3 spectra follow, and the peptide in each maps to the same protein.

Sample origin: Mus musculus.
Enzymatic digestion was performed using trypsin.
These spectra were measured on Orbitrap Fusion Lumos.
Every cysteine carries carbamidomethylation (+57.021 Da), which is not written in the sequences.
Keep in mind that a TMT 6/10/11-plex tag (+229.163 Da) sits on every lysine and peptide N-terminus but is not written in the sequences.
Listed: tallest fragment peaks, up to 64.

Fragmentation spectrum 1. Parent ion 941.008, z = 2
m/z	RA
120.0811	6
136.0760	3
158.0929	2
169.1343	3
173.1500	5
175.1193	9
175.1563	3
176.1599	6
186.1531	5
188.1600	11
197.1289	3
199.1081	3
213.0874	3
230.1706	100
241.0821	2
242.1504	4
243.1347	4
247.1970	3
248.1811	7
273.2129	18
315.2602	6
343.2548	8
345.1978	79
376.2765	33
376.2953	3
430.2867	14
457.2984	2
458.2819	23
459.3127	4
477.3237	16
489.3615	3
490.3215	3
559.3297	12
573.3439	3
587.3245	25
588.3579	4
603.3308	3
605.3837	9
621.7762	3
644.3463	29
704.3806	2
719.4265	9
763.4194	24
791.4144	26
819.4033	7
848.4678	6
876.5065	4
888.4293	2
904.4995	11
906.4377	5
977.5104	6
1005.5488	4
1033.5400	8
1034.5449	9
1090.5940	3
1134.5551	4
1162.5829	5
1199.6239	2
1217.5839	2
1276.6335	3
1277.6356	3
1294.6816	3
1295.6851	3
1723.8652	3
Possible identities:
1. DIEGFLEENQTK (very high)
Interpreted peaks: intact tag (230.1706), b1 (345.1978), y1 (376.2765), b4 (644.3463), b5 (791.4144), b3 (587.3245), a5 (763.4194), b2 (458.2819), y2 (477.3237), a2 (430.2867), a3 (559.3297), b6 (904.4995), y4 (719.4265), b7 isotope (1034.5449), y3 (605.3837), b7 (1033.5400), y6 (977.5104), imm(F) (120.0811), y5 (848.4678), b8 (1162.5829), IE internal (243.1347), a6 (876.5065), y2-H2O (459.3127), a7 (1005.5488), y3-NH3 (588.3579), y9 isotope (1295.6851), b9 isotope (1277.6356), y9 (1294.6816), y7 (1090.5940), b9 (1276.6335)

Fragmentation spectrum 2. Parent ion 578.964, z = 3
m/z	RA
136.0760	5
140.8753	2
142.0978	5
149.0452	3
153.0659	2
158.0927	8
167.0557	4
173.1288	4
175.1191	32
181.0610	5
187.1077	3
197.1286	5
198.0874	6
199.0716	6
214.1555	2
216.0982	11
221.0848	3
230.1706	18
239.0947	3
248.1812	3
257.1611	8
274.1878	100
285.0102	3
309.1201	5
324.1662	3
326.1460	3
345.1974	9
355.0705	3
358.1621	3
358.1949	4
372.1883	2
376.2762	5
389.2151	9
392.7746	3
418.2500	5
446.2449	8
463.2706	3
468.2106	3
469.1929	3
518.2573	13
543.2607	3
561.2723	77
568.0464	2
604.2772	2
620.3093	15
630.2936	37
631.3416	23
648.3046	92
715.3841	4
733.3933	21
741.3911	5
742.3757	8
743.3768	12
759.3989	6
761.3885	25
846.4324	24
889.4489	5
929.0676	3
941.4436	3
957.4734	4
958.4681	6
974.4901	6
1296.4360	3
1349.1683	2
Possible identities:
1. DTDSLQSQIEDVR (very high)
Interpreted peaks: y2 (274.1878), b4 (648.3046), b3 (561.2723), b4-H2O (630.2936), y1 (175.1191), b5 (761.3885), y7 (846.4324), y5 (631.3416), a5 (733.3933), intact tag (230.1706), a4 (620.3093), y4 (518.2573), b5-H2O (743.3768), QS internal (216.0982), y3 (389.2151), b1 (345.1974), y1-NH3 (158.0927), y6-NH3 (742.3757), y2-NH3 (257.1611), b2 (446.2449), QS-H2O internal (198.0874), b7-H2O (958.4681), y6 (759.3989), y8 (974.4901), b6 (889.4489), y6-H2O (741.3911), a2 (418.2500), y8-NH3 (957.4734), b3-H2O (543.2607), IED internal (358.1621), y3-NH3 (372.1883)

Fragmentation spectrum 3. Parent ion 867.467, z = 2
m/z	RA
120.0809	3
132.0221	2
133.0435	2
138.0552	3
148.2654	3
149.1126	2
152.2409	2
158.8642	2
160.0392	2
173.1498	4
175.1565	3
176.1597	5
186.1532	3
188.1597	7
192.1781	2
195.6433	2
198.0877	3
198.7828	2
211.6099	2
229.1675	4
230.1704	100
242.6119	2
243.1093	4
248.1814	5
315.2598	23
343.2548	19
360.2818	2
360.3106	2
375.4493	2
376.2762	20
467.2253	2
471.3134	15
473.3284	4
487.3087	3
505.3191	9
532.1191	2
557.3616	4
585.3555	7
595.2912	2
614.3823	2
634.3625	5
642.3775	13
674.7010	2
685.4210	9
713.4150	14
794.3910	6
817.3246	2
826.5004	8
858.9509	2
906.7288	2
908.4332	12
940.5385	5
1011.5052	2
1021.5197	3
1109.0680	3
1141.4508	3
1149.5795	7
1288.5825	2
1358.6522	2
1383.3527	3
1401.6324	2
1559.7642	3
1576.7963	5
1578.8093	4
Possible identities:
1. IQNGALNCEEK (very high)
Interpreted peaks: intact tag (230.1704), a1 (315.2598), y1 (376.2762), b1 (343.2548), b2 (471.3134), b5 (713.4150), b4 (642.3775), y5 (908.4332), a5 (685.4210), y2 (505.3191), b6 (826.5004), y8 (1149.5795), b3 (585.3555), y4 (794.3910), y3 (634.3625), b7 (940.5385), a3 (557.3616), QN internal (243.1093), y6 (1021.5197), y2-H2O (487.3087), a4 (614.3823), precursor-NH3^2 (858.9509), b10 (1358.6522), imm(C(cam)) (133.0435)

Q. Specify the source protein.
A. Microtubule-actin cross-linking factor 1, isoforms 1/2/3/4 (Macf1, Q9QXZ0).